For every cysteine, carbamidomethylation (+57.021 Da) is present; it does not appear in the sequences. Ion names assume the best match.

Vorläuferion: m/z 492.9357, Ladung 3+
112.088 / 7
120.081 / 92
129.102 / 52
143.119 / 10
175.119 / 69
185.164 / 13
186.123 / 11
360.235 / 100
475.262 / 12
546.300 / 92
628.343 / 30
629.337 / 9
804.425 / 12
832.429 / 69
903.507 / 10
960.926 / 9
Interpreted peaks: 175.119 [y1 +R], 360.235 [y3 +GK], 475.262 [y4 +D], 546.300 [y5 +A], 628.343 [b6], 832.429 [b8 +FG], 186.123 [int(GK)], 112.088 [immonium R-NH3], 120.081 [immonium F]
Suggested sequence: AGTRLEFGVADGKR
Estimated confidence: high
Could also be: none found
Mods: none; Calculated mass: 1475.7845 Da; Error: +0.5 ppm; Matched intensity: 81%; Residues the ladder does not order: A1-E6, F7-G8, G12-K13

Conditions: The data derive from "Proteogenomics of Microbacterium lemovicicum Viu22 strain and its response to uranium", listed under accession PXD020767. organism=Microbacterium sp. LEw-1055. The sample: strain: Viu22. The enzyme used for digestion was trypsin. MS instrument: Q Exactive HF.